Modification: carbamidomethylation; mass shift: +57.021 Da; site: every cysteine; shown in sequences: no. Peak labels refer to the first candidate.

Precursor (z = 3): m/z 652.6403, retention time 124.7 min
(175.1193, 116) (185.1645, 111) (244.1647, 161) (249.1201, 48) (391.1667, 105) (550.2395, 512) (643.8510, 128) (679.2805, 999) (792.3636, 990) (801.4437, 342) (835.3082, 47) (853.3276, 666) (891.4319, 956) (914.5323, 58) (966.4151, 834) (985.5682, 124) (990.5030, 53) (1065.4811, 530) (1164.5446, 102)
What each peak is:
* 175.1193 = y1
* 550.2395 = y4
* 679.2805 = y5
* 792.3636 = y6
* 891.4319 = y7
* 990.5030 = y8
* 853.3276 = b7
* 966.4151 = b8
* 1065.4811 = b9
* 1164.5446 = b10
* 835.3082 = b7-H2O
Interpretation: EHLNEDDIVVIECSQR
ID confidence: good
Modified residues: only the fixed ones; Intensity explained: 84%; Bonds covered: 7 of 15; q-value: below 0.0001; Protein: DUF1883 domain-containing protein (PP_3825, Q88GA0); Species: Pseudomonas putida; Precursor neutral mass: 1954.899 Da

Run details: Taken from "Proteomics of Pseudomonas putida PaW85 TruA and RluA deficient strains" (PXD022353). Species sampled: Pseudomonas putida KT2440. Conditions of this sample: strain: PaW85 (KT2440 isogenic); material: whole cells; genotype: wild type; medium: M9 glucose + casamino acids; time: mid-log phase. Peptides were produced with trypsin as the protease. Instrument of acquisition: LTQ Orbitrap XL.